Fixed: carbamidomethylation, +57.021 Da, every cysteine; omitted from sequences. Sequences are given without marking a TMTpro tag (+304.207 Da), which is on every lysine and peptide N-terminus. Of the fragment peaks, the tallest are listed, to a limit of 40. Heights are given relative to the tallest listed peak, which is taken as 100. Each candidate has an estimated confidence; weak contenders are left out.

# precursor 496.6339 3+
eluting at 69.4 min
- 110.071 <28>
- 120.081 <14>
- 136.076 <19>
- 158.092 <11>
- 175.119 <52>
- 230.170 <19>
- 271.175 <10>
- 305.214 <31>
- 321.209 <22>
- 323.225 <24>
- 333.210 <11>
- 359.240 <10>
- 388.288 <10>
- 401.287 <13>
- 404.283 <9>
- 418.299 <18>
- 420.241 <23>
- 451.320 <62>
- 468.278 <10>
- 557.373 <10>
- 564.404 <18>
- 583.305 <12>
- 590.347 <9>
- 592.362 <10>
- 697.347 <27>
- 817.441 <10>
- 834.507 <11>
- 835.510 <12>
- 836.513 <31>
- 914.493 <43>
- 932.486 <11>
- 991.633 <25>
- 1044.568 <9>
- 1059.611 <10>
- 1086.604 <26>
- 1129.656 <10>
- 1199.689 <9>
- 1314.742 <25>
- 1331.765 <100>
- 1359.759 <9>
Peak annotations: 158.092 is y1-NH3, 175.119 is y1, 271.175 is y2-NH3, 305.214 is tag ion, 401.287 is y3, 418.299 is b1, 557.373 is b2-NH3, 817.441 is y7, 914.493 is y8
Sequences that fit:
#1 LRPSAEELLR - firm, 99%
PTMs: only the fixed ones; Theoretical neutral mass: 1486.8792 Da; Precursor error: +0.4 ppm; Bonds covered: 5 of 9; Protein match: Mitogen-activated protein kinase kinase kinase 2 (Map3k2, Q61083); Position in protein: 603-612; Neutral mass: 1486.880 Da; Residues whose order the peaks leave open: S4-E7

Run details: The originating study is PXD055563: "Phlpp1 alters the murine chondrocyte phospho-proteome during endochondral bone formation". The analysed material came from Mus musculus. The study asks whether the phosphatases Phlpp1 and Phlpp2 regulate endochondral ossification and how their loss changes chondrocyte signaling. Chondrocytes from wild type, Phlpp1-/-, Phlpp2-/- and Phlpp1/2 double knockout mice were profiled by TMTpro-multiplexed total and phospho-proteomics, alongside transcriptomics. The protease used was trypsin. Instrument | Orbitrap Fusion Lumos.